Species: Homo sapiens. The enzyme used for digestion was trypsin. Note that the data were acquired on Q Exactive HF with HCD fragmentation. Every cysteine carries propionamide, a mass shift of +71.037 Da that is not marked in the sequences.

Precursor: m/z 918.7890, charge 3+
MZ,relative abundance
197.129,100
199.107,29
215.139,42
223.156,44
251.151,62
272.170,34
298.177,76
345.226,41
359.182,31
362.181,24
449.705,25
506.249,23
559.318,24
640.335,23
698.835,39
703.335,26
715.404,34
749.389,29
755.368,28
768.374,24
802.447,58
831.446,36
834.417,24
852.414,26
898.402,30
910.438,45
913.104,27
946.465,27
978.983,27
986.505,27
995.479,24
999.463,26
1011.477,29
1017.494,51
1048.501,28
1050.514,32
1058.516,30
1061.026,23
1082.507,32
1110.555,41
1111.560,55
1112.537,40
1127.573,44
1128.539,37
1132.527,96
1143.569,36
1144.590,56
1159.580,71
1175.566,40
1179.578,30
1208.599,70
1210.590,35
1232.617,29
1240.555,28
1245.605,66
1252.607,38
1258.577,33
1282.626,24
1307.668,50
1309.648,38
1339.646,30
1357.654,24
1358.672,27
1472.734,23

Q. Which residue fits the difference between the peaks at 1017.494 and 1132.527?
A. The match is aspartate (D): gap 115.033, residue mass 115.027.

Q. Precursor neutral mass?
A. Subtract 1.00728 from the m/z and multiply the result by 3: 2753.345 Da.

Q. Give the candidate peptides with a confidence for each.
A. HLEIFHTEFQNLLDADKNEDLGR, probability 0.99

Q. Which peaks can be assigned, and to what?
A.
- 345.226: y(3)
- 703.335: y(6)
- 831.446: y(7)
- 946.465: y(8)
- 1017.494: y(9)
- 1132.527: y(10)
- 1245.605: y(11)
- 1358.672: y(12)
- 1472.734: y(13)
- 1252.607: y(21) 2+
- 251.151: b(2)
- 640.335: b(5)
- 1282.626: b(10)
- 698.835: b(11) 2+
- 755.368: b(12) 2+
- 1179.578: y(20)-NH3 2+
- 362.181: b(3)-H2O
- 223.156: a(2)
- 913.104: prec-NH3 3+

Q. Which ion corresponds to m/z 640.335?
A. That's b(5) at m/z 640.335, in other words the first 5 residues (HLEIF), charge 1+.

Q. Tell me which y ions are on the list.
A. y3, y6, y7, y8, y9, y10, y11, y12, y13 and y21.